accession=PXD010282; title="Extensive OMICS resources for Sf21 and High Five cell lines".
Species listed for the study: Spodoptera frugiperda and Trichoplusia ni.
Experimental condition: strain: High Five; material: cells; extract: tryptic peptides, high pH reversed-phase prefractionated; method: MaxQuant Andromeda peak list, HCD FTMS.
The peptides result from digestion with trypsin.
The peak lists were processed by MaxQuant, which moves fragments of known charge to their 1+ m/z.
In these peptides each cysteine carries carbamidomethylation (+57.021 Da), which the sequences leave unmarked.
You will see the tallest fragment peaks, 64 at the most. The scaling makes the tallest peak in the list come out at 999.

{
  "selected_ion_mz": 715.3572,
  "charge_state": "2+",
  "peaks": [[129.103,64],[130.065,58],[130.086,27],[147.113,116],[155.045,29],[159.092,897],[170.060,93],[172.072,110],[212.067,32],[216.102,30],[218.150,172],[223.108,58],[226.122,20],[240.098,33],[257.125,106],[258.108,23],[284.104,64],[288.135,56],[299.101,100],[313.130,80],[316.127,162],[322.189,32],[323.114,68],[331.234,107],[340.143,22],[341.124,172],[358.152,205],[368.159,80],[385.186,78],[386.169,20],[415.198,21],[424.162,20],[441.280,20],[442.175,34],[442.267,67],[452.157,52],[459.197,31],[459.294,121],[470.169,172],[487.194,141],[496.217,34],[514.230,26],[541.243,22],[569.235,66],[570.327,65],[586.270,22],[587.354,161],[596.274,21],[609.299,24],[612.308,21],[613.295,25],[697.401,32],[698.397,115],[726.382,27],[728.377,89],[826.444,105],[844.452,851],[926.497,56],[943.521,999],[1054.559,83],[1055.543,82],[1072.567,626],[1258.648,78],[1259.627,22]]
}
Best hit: GNWEVEQQQLAK [secure, 99%]
PTMs: none; Elemental formula: C62H96N18O21; Precursor mass error: +0.1 ppm; Residues whose order the peaks leave open: G1-N2, E6-Q7
Annotation:
- 943.521: y(8)
- 159.092: immonium W
- 844.452: y(7)
- 1072.567: y(9)
- 358.152: b(3)
- 341.124: b(3)-NH3
- 218.150: y(2)
- 470.169: b(4)-NH3
- 316.127: int WE
- 587.354: y(5)
- 487.194: b(4)
- 459.294: y(4)
- 147.113: y(1)
- 172.072: b(2)
- 331.234: y(3)
- 257.125: int QQ
- 826.444: y(7)-H2O
- 1054.559: y(9)-H2O
- 1055.543: y(9)-NH3
- 368.159: int EQQ-H2O
- 385.186: int QQQ
- 1258.648: y(10)
- 442.267: y(4)-NH3
- 569.235: b(5)-NH3
- 570.327: y(5)-NH3
- 129.103: y(1)-H2O
- 926.497: y(8)-NH3
- 288.135: int WE-CO
- 240.098: int EQ-H2O
- 459.197: a(4)
- 155.045: b(2)-NH3
- 130.086: y(1)-NH3
- 514.230: int EQQQ
- 258.108: int EQ
- 340.143: b(3)-H2O
- 586.270: b(5)
- 415.198: int WEV
- 386.169: int EQQ
- 441.280: y(4)-H2O